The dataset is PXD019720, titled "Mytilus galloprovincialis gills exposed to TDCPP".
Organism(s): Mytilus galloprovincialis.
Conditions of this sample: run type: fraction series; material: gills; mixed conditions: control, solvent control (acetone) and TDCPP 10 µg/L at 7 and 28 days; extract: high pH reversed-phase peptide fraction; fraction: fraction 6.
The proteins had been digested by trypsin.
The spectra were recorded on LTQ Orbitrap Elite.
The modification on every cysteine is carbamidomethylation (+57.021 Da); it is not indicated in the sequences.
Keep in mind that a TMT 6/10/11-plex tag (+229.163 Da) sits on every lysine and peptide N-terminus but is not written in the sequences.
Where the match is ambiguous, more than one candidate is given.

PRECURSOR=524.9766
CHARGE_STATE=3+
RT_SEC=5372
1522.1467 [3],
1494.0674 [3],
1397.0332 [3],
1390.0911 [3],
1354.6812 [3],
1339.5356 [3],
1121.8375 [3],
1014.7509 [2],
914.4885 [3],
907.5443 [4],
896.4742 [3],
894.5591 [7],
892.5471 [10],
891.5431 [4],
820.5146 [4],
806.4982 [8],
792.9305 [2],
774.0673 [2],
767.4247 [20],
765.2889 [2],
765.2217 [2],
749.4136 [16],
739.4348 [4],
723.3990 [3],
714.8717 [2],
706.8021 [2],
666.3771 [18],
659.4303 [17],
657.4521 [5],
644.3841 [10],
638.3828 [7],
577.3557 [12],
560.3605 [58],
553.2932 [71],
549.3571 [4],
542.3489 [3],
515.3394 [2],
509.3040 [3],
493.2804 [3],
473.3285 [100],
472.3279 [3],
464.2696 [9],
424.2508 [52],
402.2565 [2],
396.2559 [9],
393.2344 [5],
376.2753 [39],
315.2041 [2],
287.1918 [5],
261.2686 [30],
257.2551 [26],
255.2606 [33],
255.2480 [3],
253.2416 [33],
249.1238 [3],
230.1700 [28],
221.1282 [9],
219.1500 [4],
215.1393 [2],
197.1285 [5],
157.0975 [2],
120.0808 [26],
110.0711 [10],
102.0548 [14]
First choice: GHEITFVSPK (99%)
Mods: only the fixed ones
Calculated monoisotopic mass: 1571.9077 Da
Mass error: +0.2 ppm
Bonds covered: 9 of 9
From protein: DJ-1/PfpI domain-containing protein (MGAL_10B009790, A0A8B6DHR2)
Position in protein: 58-67
Labelled peaks: 376.2753 [y1 +K], 473.3285 [y2 +P], 560.3605 [y3 +S], 659.4303 [y4 +V], 806.4982 [y5 +F], 907.5443 [y6 +T], 287.1918 [b1 +G], 424.2508 [b2 +H], 553.2932 [b3 +E], 666.3771 [b4 +I], 767.4247 [b5 +T], 914.4885 [b6 +F], 542.3489 [y3-H2O], 749.4136 [b5-H2O], 896.4742 [b6-H2O], 396.2559 [a2], 638.3828 [a4], 739.4348 [a5], 197.1285 [IT-H2O internal], 215.1393 [IT internal], 221.1282 [TF-CO internal], 249.1238 [TF internal], 102.0548 [immonium E], 110.0711 [immonium H], 120.0808 [immonium F], 230.1700 [whole tag]